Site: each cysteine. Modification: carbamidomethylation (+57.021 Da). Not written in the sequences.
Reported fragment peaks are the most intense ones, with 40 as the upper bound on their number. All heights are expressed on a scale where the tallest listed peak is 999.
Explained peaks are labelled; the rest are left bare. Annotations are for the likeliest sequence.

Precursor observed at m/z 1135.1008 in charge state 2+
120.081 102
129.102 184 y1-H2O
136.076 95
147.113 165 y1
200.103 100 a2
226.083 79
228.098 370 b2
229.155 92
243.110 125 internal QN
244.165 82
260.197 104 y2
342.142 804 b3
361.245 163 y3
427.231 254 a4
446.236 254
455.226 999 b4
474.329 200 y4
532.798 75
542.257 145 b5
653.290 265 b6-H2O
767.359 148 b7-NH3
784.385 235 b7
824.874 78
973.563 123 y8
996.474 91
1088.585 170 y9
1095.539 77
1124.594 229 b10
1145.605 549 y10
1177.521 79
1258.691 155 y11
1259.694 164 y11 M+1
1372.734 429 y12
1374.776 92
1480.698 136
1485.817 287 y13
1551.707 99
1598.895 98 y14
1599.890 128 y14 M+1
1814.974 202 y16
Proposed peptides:
#1 (+42.01)-GQNISELINLGDQEEILTIK (high)
Elemental formula: C98H165N25O36; Matched intensity: 83%; Cleavages seen: 15 of 19

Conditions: The sample originates from Borreliella burgdorferi. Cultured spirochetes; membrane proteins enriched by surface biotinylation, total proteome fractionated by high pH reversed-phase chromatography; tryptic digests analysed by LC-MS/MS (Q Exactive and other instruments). Sample details: run type: fraction series; strain: B31-5A4; extract: total proteome, high pH reversed-phase fractionation; fraction: fraction 2.